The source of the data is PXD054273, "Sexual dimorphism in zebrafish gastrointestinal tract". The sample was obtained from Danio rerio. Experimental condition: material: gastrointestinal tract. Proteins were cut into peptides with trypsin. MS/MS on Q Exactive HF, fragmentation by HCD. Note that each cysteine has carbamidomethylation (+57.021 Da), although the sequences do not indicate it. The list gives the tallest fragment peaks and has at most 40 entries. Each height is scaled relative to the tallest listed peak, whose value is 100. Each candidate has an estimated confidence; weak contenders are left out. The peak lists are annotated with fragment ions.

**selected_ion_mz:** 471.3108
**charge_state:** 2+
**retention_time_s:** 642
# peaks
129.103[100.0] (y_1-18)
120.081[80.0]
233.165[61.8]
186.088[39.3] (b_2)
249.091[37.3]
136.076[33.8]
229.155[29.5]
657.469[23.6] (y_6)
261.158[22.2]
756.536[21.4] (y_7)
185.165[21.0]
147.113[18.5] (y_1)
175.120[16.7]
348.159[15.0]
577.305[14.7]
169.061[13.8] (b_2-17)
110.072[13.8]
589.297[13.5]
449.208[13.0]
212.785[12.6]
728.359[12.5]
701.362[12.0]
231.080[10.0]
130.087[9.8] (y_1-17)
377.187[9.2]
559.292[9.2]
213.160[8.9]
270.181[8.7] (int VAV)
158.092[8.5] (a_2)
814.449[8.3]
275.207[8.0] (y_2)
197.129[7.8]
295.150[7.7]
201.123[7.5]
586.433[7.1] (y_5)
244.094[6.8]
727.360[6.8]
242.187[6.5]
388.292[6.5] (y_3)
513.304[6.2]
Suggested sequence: GQVAVVIKK
Chance of being right: 0.99
Precursor error: +0.1 ppm; Intensity explained: 34%; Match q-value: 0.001